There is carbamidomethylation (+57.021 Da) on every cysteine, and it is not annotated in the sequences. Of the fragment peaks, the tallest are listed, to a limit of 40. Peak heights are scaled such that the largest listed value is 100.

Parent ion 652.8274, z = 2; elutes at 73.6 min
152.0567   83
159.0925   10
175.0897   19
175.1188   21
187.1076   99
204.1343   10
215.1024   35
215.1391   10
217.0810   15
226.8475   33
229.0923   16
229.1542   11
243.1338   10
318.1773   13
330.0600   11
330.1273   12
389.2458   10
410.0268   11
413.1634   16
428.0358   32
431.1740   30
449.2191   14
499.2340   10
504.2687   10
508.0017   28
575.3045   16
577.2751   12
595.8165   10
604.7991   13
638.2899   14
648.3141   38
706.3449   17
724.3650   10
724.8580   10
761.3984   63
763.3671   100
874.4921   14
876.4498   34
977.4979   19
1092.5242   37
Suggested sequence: AMNNILAQMNGK (confidence 99%)
Molecular formula: C53H93N17O17S2 | Monoisotopic mass: 1303.6377 Da | Mass error: +2.0 ppm | Bond coverage: 7 of 11 | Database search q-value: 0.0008 | Protein: Type II NADH:quinone oxidoreductase (ndh, P00393) | Peptide ends: one end was not made by the enzyme
Marked peaks:
y(2): 204.13
y(3): 318.18
y(4): 449.22
y(5): 577.28
y(6): 648.31
y(7): 761.40
b(4): 431.17
y(2)-NH3: 187.11
b(4)-H2O: 413.16
a(2): 175.09

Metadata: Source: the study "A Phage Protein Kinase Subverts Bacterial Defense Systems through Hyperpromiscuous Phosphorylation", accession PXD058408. The sample was taken from Escherichia coli. Digested with trypsin. Peptides were fragmented with HCD.